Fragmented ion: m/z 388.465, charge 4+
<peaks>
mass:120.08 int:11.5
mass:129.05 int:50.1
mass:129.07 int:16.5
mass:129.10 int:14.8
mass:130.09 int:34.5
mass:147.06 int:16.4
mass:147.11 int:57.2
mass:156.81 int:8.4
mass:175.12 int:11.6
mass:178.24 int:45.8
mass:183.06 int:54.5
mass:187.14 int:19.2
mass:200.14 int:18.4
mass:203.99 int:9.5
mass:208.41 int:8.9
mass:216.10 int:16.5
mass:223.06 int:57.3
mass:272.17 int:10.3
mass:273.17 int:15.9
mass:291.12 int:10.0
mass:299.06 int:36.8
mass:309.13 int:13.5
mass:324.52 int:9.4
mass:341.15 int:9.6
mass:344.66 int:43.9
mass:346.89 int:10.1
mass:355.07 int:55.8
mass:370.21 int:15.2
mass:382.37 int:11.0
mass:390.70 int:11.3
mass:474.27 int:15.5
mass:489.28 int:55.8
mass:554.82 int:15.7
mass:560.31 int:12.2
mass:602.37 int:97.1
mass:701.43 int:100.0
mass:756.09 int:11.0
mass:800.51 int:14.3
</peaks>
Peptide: TNNLGNHVVIARDK [99%]
Mods: none
Formula: C65H111N23O21
Calculated monoisotopic mass: 1549.8325 Da
Backbone bonds with an ion: 7 of 13
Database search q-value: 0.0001
Observed mass: 1549.831 Da
Residues the ladder does not order: T1-N2, N3-L4, G5-H7, A11-D13
Identified fragments: 129.10 -> y1-H2O | 130.09 -> y1-NH3 | 147.11 -> y1 | 216.10 -> b2 | 309.13 -> int GNH | 370.21 -> y10+++ | 489.28 -> y4 | 554.82 -> y10++ | 602.37 -> y5 | 701.43 -> y6 | 800.51 -> y7

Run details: Species listed for the study: Spodoptera frugiperda and Trichoplusia ni. Experimental condition: strain: High Five; material: cells; extract: tryptic peptides, high pH reversed-phase prefractionated; method: MaxQuant Andromeda peak list, HCD FTMS. The proteins had been digested by trypsin. Charge deconvolution was applied to those fragments whose charge was readable.